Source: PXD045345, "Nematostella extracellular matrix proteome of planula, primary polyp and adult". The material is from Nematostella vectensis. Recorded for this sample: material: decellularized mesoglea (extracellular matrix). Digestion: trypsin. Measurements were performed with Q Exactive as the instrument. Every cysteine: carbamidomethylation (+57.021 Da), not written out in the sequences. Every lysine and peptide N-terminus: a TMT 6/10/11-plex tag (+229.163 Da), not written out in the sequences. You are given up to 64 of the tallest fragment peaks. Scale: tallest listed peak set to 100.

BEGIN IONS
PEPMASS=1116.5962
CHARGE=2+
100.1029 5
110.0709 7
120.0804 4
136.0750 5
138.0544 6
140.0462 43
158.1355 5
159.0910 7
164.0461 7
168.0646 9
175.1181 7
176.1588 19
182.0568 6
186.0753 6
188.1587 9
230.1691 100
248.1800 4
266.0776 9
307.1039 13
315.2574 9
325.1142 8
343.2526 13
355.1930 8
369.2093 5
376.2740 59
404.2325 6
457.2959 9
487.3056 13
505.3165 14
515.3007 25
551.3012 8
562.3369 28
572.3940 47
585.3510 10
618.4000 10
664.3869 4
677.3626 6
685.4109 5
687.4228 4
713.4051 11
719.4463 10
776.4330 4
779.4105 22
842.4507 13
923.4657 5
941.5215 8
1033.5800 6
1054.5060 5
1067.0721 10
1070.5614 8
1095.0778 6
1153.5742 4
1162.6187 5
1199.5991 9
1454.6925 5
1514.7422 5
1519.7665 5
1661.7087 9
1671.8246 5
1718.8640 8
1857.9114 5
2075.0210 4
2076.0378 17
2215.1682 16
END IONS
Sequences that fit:
* LNQQEVEEWQTLEK - secure, 99%
Mods: only the fixed ones | Calculated mass: 2231.1840 Da | Precursor error: -2.7 ppm | Share of listed intensity explained: 42% | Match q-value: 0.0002 | Protein: Nicalin (NEMVEDRAFT_v1g191831, A7SNU3) | Location: 115-128 | Organism: Nematostella vectensis
Explained peaks: W immonium (159.0910); whole tag (230.1691); a1 (315.2574); b1 (343.2526); y1 (376.2740); b2 (457.2959); y2-18 (487.3056); y2 (505.3165); b3 (585.3510); y3 (618.4000); a4 (685.4109); b4 (713.4051); y4 (719.4463); b5 (842.4507); b6 (941.5215); y6 (1033.5800); b7 (1070.5614); y7 (1162.6187); b8 (1199.5991); y10 (1519.7665)